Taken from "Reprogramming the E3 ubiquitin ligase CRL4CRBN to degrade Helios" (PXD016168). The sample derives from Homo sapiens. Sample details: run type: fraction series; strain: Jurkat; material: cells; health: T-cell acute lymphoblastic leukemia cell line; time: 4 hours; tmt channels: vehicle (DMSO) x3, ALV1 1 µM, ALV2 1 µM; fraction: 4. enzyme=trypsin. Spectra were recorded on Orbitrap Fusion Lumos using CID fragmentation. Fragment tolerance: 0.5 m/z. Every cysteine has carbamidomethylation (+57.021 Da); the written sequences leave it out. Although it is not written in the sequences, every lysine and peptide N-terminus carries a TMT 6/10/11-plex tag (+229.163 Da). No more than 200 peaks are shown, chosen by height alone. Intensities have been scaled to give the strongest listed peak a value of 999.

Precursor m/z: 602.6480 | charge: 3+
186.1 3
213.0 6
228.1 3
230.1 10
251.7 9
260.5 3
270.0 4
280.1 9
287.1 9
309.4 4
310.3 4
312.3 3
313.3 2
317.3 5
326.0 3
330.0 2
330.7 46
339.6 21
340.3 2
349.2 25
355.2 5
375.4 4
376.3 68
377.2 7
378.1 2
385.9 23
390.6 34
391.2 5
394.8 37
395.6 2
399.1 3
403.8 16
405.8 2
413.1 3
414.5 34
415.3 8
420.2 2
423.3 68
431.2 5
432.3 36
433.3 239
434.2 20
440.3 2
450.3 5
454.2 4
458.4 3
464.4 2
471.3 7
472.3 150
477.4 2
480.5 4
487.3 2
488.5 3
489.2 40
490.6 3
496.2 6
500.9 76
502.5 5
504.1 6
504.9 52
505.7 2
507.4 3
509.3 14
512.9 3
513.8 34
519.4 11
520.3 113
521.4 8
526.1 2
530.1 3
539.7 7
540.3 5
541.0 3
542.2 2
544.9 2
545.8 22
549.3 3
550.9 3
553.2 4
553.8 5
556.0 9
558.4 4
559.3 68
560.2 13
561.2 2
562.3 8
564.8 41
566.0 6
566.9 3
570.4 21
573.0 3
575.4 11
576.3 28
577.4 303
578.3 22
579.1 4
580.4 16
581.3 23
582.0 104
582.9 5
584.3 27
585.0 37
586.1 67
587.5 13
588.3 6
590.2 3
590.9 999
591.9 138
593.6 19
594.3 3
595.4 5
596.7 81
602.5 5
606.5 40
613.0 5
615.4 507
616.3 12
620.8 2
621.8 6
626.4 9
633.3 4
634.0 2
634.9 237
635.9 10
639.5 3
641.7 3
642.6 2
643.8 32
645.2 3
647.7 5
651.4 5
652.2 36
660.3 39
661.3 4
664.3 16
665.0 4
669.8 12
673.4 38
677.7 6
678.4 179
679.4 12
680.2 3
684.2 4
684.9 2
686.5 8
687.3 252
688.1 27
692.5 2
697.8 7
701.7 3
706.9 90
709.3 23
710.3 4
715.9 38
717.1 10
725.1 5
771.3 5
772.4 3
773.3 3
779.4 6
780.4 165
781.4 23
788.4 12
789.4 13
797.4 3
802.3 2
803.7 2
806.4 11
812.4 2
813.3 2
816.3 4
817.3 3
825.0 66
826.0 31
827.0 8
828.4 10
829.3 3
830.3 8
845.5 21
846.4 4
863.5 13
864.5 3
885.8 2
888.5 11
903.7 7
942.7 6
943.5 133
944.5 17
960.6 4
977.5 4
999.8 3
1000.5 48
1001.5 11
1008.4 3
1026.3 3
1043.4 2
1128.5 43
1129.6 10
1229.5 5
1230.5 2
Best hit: ATCFAYGQTGSGK
Confidence in the match: near certain
Modifications: only the fixed ones; Monoisotopic mass: 1804.9184 Da; Precursor mass error: +2.1 ppm; Share of listed intensity explained: 56%; Bond coverage: 9 of 12; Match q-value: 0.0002; Observed mass: 1804.922 Da; Residues whose order the peaks leave open: A1-F4
Labelled peaks: y1 at 376.3, y1 isotope at 377.2, y6-H2O 2+ at 394.8, y7-H2O 2+ at 423.3, y7 2+ at 432.3, y2 at 433.3, y2 isotope at 434.2, b6 2+ at 472.3, b7 2+ at 500.9, y8-H2O 2+ at 504.9, y8 2+ at 513.8, y3 at 520.3, y3 isotope at 521.4, y4-H2O at 559.3, y4-H2O isotope at 560.2, b8 2+ at 564.8, y4 at 577.4, y4 isotope at 578.3, precursor-H2O 3+ at 596.7, b9 2+ at 615.4, b10-H2O 2+ at 634.9, b10 2+ at 643.8, y5-H2O at 660.3, y5-H2O isotope at 661.3, y5 at 678.4, y5 isotope at 679.4, b11 2+ at 687.3, b12-H2O 2+ at 706.9, b4 at 709.3, b4 isotope at 710.3, b12 2+ at 715.9, b5 at 780.4, b5 isotope at 781.4, y7-H2O at 845.5, y7-H2O isotope at 846.4, b6 at 943.5, b6 isotope at 944.5, b7 at 1000.5, b7 isotope at 1001.5, b8 at 1128.5, b8 isotope at 1129.6